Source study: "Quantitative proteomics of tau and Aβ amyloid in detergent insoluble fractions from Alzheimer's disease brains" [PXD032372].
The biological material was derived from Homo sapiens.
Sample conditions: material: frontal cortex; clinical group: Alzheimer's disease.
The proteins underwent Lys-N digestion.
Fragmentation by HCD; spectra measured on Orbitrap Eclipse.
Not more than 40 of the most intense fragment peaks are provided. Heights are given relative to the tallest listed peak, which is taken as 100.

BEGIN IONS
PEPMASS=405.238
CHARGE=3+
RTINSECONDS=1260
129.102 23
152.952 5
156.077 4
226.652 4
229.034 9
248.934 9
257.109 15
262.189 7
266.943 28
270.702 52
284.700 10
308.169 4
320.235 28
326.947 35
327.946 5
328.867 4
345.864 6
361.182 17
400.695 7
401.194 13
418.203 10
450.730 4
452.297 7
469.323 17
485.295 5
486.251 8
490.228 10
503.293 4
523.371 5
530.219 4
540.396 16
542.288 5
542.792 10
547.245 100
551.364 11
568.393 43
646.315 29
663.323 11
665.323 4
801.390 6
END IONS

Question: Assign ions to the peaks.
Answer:
b4-NH3^2	226.652
b5^2	284.700
y3	361.182
b4-NH3	452.297
b4	469.323
y4	490.228
y5-NH3	530.219
a5	540.396
y5	547.245
b5-NH3	551.364
b5	568.393
y6	646.315

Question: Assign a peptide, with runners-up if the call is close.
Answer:
- KRIAVVGEGRE, 99%